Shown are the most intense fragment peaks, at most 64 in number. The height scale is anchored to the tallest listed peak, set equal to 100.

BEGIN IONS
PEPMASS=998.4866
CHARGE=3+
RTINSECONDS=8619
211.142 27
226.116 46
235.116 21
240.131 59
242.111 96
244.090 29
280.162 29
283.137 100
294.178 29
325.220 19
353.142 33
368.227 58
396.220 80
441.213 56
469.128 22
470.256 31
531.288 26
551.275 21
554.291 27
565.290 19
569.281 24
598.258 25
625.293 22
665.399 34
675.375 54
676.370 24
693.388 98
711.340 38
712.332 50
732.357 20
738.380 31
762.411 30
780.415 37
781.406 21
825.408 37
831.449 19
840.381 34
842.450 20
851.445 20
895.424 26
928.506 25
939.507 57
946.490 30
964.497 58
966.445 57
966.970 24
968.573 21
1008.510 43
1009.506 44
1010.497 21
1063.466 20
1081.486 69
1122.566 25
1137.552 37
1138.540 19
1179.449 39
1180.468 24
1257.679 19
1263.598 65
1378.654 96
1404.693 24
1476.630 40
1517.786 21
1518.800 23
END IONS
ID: GPQLPTVSPSPPVM[Oxidation]IPTVPHAEYIEGS[Phospho]P, 0.90
PTMs: oxidation on M14 and phosphorylation on S27 | Molecular formula: C132H206N31O44PS | Backbone bonds with an ion: 10 of 27 | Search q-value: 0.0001 | Protein match: Microtubule-associated protein 6 (Map6, Q63560) | Precursor neutral mass: 2992.438 Da
Annotation: {"y(3)-H3PO4+": 242.111, "b(3)+": 283.137, "int. PPV": 294.178, "a(4)+": 368.227, "b(4)+": 396.220, "int. PPVM[Oxidation]": 441.213, "y(4)+": 469.128, "int. PPVM[Oxidation]I": 554.291, "int. PHAEY": 598.258, "int. PSPPVM[Oxidation]": 625.293, "b(7)-H2O+": 675.375, "b(7)+": 693.388, "int. PHAEYI": 711.340, "b(8)-H2O+": 762.411, "b(8)+": 780.415, "b(10)-H2O+": 946.490, "b(10)+": 964.497, "y(10)-H3PO4+": 1081.486, "y(10)+": 1179.449, "b(13)+": 1257.679, "y(13)-H3PO4+": 1378.654, "b(14)+": 1404.693, "y(13)+": 1476.630, "b(15)+": 1517.786, "b(15)+ 13C": 1518.800}

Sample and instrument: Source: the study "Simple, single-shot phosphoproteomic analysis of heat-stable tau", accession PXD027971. The study's record names Macaca mulatta and Rattus norvegicus. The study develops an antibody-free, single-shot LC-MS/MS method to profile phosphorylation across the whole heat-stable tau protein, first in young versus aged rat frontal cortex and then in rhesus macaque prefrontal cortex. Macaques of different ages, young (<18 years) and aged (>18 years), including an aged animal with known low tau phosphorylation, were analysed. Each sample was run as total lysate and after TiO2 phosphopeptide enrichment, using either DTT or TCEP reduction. Heat-stable (boiled, high salt, beta-mercaptoethanol) brain lysate; DTT or TCEP reduction, iodoacetamide alkylation, trypsin digestion, C18 desalting; total or TiO2-enriched phosphopeptides; nanoAcquity C18 140 min gradient, Q Exactive Plus, top-20 DDA HCD. The digest was prepared with trypsin.